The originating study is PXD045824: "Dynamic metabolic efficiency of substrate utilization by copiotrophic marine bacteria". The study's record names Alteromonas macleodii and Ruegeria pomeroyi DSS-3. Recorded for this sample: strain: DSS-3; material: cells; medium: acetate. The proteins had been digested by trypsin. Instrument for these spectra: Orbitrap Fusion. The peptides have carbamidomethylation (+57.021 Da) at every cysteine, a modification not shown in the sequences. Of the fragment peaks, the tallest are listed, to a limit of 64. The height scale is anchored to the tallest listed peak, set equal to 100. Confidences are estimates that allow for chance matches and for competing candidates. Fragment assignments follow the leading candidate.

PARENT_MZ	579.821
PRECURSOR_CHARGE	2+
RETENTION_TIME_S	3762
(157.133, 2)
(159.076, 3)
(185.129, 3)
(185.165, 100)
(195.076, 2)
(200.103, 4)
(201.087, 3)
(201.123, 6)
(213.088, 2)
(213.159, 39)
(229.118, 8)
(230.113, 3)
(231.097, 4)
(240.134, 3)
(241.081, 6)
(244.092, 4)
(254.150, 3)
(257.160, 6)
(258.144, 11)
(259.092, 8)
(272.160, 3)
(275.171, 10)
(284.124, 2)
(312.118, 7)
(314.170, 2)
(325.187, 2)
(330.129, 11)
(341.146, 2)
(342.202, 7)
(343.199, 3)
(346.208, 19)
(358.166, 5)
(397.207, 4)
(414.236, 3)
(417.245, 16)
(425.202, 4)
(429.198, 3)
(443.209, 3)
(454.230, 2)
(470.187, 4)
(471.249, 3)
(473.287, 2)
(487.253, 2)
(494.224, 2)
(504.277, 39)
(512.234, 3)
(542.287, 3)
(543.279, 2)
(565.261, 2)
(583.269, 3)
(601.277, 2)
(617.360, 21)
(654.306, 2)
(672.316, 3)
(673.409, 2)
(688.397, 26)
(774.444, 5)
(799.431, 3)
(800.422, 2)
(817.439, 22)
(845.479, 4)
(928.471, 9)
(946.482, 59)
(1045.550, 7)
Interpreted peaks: 275.171 = y2 +QK, 346.208 = y3 +A, 417.245 = y4 +A, 504.277 = y5 +S, 617.360 = y6 +L, 688.397 = y7 +A, 817.439 = y8 +E, 946.482 = y9 +E, 1045.550 = y10 +V, 213.159 = b2 +LV, 342.202 = b3 +E, 471.249 = b4 +E, 257.160 = y2-H2O, 258.144 = y2-NH3, 487.253 = y5-NH3, 799.431 = y8-H2O, 928.471 = y9-H2O, 185.165 = a2, 157.133 = internal AL-CO, 159.076 = internal SA, 185.129 = internal AL, 200.103 = internal AQ, 201.087 = internal EA, 201.123 = internal LS, 229.118 = internal VE, 230.113 = internal SAA, 231.097 = internal EE-CO, 241.081 = internal EE-H2O, 254.150 = internal ALS-H2O, 259.092 = internal EE, 272.160 = internal ALS, 312.118 = internal EEA-H2O, 314.170 = internal EAL, 330.129 = internal EEA, 343.199 = internal ALSA, 429.198 = internal VEEA
Possible peptides:
  LVEEALSAAQK [0.99]
Modified residues: none; Molecular formula: C50H87N13O18; Theoretical neutral mass: 1157.6292 Da; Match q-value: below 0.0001; From protein: enoyl-CoA hydratase (SPO0147, Q5LWT8); Protein positions: 186-196; Species: Ruegeria pomeroyi; Precursor neutral mass: 1157.627 Da; Order not shown by the fragments: Q10-K11